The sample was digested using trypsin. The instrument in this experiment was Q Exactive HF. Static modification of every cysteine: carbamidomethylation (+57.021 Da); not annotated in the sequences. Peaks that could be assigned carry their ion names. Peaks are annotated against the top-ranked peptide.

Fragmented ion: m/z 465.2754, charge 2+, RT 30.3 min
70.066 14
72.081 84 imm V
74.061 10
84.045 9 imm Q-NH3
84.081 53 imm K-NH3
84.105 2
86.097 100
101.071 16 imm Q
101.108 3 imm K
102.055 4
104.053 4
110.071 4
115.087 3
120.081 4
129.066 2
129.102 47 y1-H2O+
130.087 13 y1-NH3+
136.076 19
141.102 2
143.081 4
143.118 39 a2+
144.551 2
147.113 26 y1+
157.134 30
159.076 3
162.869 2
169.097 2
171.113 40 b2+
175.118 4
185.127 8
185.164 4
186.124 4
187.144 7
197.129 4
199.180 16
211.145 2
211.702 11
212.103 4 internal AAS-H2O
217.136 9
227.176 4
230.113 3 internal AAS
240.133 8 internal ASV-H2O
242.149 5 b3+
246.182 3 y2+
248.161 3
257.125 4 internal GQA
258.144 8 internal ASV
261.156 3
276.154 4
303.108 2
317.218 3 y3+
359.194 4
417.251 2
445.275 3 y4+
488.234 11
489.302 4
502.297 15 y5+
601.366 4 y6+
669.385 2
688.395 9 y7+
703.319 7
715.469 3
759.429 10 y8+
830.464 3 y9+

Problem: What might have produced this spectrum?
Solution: VAASVGQAVK
Assignment confidence: secure